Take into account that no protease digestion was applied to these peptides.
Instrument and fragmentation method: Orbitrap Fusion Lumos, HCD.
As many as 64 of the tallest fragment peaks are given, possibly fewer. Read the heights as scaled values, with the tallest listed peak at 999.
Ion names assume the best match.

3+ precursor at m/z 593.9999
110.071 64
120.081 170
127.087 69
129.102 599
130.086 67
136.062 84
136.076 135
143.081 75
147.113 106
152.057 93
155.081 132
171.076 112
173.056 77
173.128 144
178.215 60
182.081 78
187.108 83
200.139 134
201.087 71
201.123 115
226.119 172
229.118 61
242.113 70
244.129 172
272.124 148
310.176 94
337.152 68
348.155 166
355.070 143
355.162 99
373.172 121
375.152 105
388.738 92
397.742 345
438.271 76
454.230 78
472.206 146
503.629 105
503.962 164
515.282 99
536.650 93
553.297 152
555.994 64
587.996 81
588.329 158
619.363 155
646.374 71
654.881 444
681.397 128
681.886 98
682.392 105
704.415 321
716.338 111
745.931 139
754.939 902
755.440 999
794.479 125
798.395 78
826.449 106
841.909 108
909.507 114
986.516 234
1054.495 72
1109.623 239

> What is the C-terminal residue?
K = lysine.

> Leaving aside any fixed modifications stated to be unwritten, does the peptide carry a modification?
No, nothing to report.

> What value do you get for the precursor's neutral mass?
1778.978 Da, where the mass equals 3 times (m/z − 1.00728).

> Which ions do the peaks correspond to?
147.113 y1 | 310.176 y2 | 438.271 y3 | 553.297 y4 | 681.397 y5 | 794.479 y6 | 397.742 y6(2+) | 909.507 y7 | 1109.623 y9 | 619.363 y10(2+) | 654.881 y11(2+) | 704.415 y12(2+) | 754.939 y13(2+) | 503.629 y13(3+) | 536.650 y14(3+) | 173.056 b2 | 272.124 b3 | 373.172 b4 | 986.516 b10 | 129.102 y1-18 | 130.086 y1-17 | 388.738 y6-18(2+) | 745.931 y13-18(2+) | 355.162 b4-18 | 454.230 b5-18 | 244.129 a3 | 587.996 prec-18(3+) | 588.329 prec-17(3+) | 173.128 int(VT-28) | 200.139 int(AK) | 201.123 int(VT) | 229.118 int(ID) | 136.076 Y immonium | 503.962 y13(3+) iso1 | 755.440 y13(2+) iso1

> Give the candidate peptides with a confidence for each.
DGVTVAKSIDLKDKYK
Conf.: 99%
Other candidates: none